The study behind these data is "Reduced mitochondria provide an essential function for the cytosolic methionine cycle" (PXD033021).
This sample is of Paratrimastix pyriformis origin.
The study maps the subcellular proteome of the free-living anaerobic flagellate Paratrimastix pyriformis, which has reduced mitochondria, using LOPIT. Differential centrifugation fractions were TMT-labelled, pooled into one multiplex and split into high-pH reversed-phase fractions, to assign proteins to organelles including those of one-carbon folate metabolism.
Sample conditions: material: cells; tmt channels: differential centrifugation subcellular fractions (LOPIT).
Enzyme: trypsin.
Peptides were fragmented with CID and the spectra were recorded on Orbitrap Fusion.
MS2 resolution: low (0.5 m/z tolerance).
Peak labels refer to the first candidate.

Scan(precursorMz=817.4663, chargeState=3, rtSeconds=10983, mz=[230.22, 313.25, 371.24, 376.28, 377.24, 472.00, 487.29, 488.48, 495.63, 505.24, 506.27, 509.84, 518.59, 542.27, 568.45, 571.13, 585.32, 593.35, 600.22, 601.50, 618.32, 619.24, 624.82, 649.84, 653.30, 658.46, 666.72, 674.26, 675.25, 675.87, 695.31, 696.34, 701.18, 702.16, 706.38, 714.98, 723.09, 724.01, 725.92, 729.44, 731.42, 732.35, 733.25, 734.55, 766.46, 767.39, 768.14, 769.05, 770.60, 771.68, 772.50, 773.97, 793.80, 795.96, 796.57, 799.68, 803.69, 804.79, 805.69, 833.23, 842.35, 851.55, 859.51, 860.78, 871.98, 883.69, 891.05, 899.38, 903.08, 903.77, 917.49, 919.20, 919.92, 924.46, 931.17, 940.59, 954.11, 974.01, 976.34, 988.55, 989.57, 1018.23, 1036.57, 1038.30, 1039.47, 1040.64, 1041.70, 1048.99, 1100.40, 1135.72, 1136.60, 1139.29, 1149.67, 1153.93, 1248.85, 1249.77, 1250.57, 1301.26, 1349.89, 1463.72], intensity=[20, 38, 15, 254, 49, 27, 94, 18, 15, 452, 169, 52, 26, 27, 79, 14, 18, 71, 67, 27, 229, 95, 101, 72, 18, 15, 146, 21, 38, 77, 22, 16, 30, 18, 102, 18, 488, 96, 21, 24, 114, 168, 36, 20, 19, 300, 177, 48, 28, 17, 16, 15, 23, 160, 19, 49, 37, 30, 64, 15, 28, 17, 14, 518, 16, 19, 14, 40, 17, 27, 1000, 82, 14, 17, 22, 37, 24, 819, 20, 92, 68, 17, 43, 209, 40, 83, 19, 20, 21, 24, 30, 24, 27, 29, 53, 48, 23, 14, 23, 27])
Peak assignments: 376.28 = y1+ | 377.24 = y1+ M+1 | 487.29 = a3+ or y2-H2O+ | 505.24 = y2+ | 506.27 = y2+ M+1 | 568.45 = b9++ | 618.32 = y3+ | 619.24 = y3+ M+1 | 624.82 = b10++ | 666.72 = b11-H2O++ or b11-NH3++ | 675.25 = b11++ | 723.09 = b12-H2O++ | 731.42 = y4+ | 732.35 = b12++ | 767.39 = b13++ | 795.96 = b14++ | 860.78 = b15++ | 917.49 = y6+ | 974.01 = b17++ | 988.55 = y7+ | 989.57 = y7+ M+1 | 1036.57 = b8+ | 1038.30 = b18++
Ranked matches:
  [TMT6plex]-EVGDGTTFVITLAGEILEK[TMT6plex] | near certain
PTMs: a TMT 6/10/11-plex tag on the N-terminus and a TMT 6/10/11-plex tag on K19 | Bond coverage: 11 of 18 | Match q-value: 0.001 | Protein: CCT-theta (PAPYR_2880, A0ABQ8UNA1) | Residues: 84-102 | Precursor neutral mass: 2449.377 Da